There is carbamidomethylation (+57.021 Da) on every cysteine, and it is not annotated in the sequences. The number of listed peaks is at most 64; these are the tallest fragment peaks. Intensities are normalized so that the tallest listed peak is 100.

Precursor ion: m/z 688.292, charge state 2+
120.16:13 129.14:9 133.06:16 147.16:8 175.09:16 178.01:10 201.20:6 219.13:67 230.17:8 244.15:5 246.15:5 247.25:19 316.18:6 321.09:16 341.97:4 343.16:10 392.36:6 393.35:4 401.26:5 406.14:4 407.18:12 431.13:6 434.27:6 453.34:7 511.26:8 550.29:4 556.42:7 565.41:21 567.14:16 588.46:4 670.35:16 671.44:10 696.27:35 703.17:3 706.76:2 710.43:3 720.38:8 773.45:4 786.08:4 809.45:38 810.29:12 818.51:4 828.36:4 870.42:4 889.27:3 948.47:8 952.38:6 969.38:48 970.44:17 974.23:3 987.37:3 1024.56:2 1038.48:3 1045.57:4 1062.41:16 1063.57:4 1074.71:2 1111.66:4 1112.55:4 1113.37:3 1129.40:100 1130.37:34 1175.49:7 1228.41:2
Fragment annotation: y1 +R (175.09) | y5 (696.27) | y6 +I (809.45) | y7 +C (969.38) | y8 +C (1129.40) | y8++ (565.41) | y9 +V (1228.41) | b2 +FV (247.25) | b3 +C (407.18) | y4-NH3 (550.29) | y7-NH3 (952.38) | a2 (219.13) | b4 or y4 (567.14) | y6 isotope (810.29) | y7 isotope (970.44) | y8 isotope (1130.37)
Proposed sequence: FVCCIENYDR (very high, 99%)
Mods: only the fixed ones; Elemental formula: C58H86N16O19S2; Theoretical neutral mass: 1374.5697 Da; Intensity explained: 60%; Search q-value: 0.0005; Source protein: Titin isoform X1 (ttn.2, A0AC58GHF7); Location: 30282-30291; Protein's organism: Danio rerio; Residues whose order the peaks leave open: E6-D9

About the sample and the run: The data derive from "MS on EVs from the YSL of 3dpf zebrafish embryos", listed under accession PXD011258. Sample species: Danio rerio. Experimental condition: material: extracellular vesicles. The digestion used trypsin. Instrument used: LTQ Orbitrap. Fragmentation used: HCD. Fragment masses are of low resolution, good to about 0.5 m/z.